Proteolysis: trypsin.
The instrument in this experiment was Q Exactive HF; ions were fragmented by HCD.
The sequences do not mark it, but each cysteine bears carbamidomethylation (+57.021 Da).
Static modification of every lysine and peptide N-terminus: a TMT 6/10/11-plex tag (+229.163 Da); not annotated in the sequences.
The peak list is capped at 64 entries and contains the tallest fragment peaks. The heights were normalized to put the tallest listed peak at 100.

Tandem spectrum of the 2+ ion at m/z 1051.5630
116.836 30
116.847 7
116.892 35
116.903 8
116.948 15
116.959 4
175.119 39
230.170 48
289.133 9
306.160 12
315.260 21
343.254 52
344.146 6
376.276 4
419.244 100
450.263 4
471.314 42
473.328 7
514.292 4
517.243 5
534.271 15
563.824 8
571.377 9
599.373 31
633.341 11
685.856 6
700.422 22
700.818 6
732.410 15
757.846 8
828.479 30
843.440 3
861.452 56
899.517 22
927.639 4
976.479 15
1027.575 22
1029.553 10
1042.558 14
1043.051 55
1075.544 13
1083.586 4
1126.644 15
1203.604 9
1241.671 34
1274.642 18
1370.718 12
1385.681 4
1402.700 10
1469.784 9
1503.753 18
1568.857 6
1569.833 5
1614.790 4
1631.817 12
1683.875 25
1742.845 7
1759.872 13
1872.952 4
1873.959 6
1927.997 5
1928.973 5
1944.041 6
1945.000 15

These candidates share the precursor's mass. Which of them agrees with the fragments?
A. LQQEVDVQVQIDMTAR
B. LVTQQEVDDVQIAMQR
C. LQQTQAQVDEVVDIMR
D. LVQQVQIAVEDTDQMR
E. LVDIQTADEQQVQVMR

It's C: LQQTQAQVDEVVDIMR. Ion matches (b and y): 8 for A, 4 for B, 29 for C, 5 for D and 6 for E.

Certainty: 99%
Matched peaks: y(3) (419.24), y(7) (861.45), prec-NH3^2+ (1043.05), b(1) (343.25), intact tag (230.17), b(2) (471.31), y(1) (175.12), b(9) (1241.67), b(3) (599.37), b(5) (828.48), b(13) (1683.88), b(7) (1027.58), b(6) (899.52), b(4) (700.42), a(1) (315.26), y(13) (1503.75), y(11) (1274.64), b(8) (1126.64), y(6) (732.41), y(4) (534.27), y(8) (976.48), prec-H2O^2+ (1042.56), y(15) (1759.87), y(9) (1075.54), y(2) (306.16), y(14) (1631.82), b(10) (1370.72), y(5) (633.34), y(12) (1402.70), y(10) (1203.60), y(2)-NH3 (289.13), b(11) (1469.78), a(3) (571.38), y(15)-NH3 (1742.85), b(12) (1568.86), internal-VDE (344.15), y(4)-NH3 (517.24), b(15) (1928.00), y(12)-NH3 (1385.68), y(14)-NH3 (1614.79), y(7)-H2O (843.44)